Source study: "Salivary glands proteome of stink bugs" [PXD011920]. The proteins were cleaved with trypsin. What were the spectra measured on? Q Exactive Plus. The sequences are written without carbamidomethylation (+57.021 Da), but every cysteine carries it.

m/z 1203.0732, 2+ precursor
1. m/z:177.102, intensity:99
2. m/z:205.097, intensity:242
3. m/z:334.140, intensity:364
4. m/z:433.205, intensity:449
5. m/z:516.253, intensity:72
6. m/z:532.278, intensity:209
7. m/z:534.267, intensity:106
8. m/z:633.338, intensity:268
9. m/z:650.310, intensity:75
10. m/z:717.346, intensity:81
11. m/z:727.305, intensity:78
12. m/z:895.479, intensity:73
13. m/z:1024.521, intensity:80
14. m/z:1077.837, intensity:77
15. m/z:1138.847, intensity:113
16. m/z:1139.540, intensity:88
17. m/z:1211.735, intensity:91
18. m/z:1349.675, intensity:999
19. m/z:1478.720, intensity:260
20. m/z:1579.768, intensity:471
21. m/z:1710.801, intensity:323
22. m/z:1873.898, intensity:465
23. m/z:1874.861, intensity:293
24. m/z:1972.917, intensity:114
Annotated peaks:
534.267 → y4
633.338 → y5 +V
895.479 → y7 +YV
1024.521 → y8 +E
1139.540 → y9 +D
1349.675 → y11 +PI
1478.720 → y12 +E
1579.768 → y13 +T
1710.801 → y14 +M
1873.898 → y15 +Y
1972.917 → y16 +V
205.097 → b2 +GF
334.140 → b3 +E
433.205 → b4 +V
532.278 → b5 +V
177.102 → a2
717.346 → PIDEYV internal
Candidate peptides:
* GFEVVYMTEPIDEYVVQQMK (confidence 99%)
Mods: none
Molecular formula: C109H165N23O34S2
Cleavages seen: 13 of 19
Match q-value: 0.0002
Precursor neutral mass: 2404.132 Da
Stretches of unproven order: G1-F2, P10-I11, Y14-V15, Q17-K20